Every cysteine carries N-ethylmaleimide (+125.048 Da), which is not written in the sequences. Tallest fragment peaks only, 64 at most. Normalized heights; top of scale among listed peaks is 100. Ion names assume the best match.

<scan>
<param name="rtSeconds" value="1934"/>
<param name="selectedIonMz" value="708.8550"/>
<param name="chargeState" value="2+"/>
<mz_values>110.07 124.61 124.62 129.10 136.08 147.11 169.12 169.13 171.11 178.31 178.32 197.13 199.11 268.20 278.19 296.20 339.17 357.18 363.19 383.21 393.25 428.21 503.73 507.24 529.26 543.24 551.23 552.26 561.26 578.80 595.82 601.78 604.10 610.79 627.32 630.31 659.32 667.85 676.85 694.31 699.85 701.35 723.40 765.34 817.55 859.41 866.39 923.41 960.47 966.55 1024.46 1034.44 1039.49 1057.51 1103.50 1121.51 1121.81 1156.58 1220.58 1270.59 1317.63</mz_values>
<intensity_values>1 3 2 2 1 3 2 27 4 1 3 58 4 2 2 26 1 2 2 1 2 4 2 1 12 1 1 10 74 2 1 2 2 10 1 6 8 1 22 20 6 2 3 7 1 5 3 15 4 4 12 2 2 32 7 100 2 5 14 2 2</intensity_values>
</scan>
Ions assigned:
147.11  y1 +K
363.19  y3 +SE
694.31  y6 +PSM(+15.99)
765.34  y7 +A
866.39  y8 +T
923.41  y9 +G
1024.46  y10 +T
1121.51  y11 +P
561.26  y11^2+
1220.58  y12 +V
610.79  y12^2+
1317.63  y13 +P
659.32  y13^2+
197.13  b2 +VP
296.20  b3 +V
393.25  b4 +P
723.40  b8
1270.59  b13
129.10  y1-18
630.31  y6-64
859.41  y9-64
503.73  y10-18^2+
1057.51  y11-64
1103.50  y11-18
529.26  y11-64^2+
552.26  y11-18^2+
1156.58  y12-64
601.78  y12-18^2+
627.32  y13-64^2+
278.19  b3-18
169.13  a2
268.20  a3
676.85  p-64^2+
699.85  p-18^2+
171.11  internal PT-28
199.11  internal PT
357.18  internal PTGT
428.21  internal PTGTA
Peptide: VPVPTGTAPSM(+15.99)SEK (prob. 99%)
Mods: oxidation on M11
Calculated monoisotopic mass: 1415.6966 Da
Error: -0.8 ppm
Explained intensity: 92%
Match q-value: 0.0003
Organism: Rhodotorula toruloides
Stretches of unproven order: P9-M11, S12-E13

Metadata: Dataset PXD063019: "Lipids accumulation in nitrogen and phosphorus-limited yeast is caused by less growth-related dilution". The study covers Yarrowia lipolytica and Rhodotorula toruloides. Experimental condition: strain: IFO0880; material: cells; method: label-free data-dependent acquisition, Orbitrap Fusion Lumos. The digesting enzyme was trypsin. Tandem mass spectra were obtained by HCD.